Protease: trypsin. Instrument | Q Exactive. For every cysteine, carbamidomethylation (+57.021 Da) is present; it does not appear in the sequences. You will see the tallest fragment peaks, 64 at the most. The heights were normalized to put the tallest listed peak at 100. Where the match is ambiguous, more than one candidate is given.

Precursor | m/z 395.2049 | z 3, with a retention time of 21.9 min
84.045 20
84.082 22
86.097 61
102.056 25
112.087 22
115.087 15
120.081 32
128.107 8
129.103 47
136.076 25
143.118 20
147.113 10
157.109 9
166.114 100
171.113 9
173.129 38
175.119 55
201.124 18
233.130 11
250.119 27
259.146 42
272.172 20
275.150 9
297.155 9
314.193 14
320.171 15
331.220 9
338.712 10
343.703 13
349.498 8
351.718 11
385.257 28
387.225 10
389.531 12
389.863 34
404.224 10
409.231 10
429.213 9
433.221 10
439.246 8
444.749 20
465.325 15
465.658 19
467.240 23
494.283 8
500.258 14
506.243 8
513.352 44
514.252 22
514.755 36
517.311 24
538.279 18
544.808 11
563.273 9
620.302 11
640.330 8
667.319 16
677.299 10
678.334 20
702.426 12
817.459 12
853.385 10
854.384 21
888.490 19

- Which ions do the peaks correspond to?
  84.045: Imm-E-H2O | 102.056: Imm-E | 112.087: Imm-R-NH3 | 120.081: Imm-F | 136.076: Imm-Y | 157.109: y1-H2O+ | 166.114: y2++ | 175.119: y1+ | 259.146: y4++ | 314.193: y2-NH3+ | 320.171: b2+ | 331.220: y2+ | 389.531: precursor-NH3+++ | 439.246: a3+ | 467.240: b3+ | 500.258: y4-NH3+ | 514.252: y8++ | 538.279: b4+ | 667.319: b5+ | 853.385: b7+

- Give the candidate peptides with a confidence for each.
  RYFAEADRR
How sure: 99%